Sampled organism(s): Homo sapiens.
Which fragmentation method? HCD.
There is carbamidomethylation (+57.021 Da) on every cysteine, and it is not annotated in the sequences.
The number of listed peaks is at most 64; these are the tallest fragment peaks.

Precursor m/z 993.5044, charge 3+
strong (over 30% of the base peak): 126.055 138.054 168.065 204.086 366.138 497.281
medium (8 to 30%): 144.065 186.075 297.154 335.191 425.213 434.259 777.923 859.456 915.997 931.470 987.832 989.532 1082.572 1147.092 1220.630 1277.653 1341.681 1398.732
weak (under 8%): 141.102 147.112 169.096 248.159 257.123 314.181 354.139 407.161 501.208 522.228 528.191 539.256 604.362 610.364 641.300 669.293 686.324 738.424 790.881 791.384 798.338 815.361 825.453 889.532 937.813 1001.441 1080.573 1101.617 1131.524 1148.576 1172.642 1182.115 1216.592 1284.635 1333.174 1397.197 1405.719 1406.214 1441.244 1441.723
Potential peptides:
  PAQQNFEWFLYRPEAPDTALGIVSTK - confident, 99%
Mods: none | Elemental formula: C138H204N34O40 | Cleavages seen: 21 of 25 | Order not shown by the fragments: P1-A2, P13-E14, P16-D17, T18-A19
What each peak is: y1 (147.112); y2 (248.159); y3 (335.191); y4 (434.259); y6 (604.362); y9 (889.532); y11 (1101.617); y12 (1172.642); y14 (1398.732); y15(2+) (777.923); y16(2+) (859.456); y17(2+) (915.997); y18(2+) (989.532); y19(2+) (1082.572); y20(2+) (1147.092); y21(2+) (1220.630); y22(2+) (1277.653); y23(2+) (1341.681); y24(2+) (1405.719); b2 (169.096); b3 (297.154); b4 (425.213); b5 (539.256); b6 (686.324); b7 (815.361); b8 (1001.441); b12(2+) (790.881); b19(2+) (1131.524); b21(2+) (1216.592); y23-NH3(2+) (1333.174); y24-NH3(2+) (1397.197); b5-NH3 (522.228); b6-NH3 (669.293); b7-NH3 (798.338); a2 (141.102); precursor-NH3(3+) (987.832); QQ internal (257.123); b12(2+)+i (791.384); y24(2+)+i (1406.214)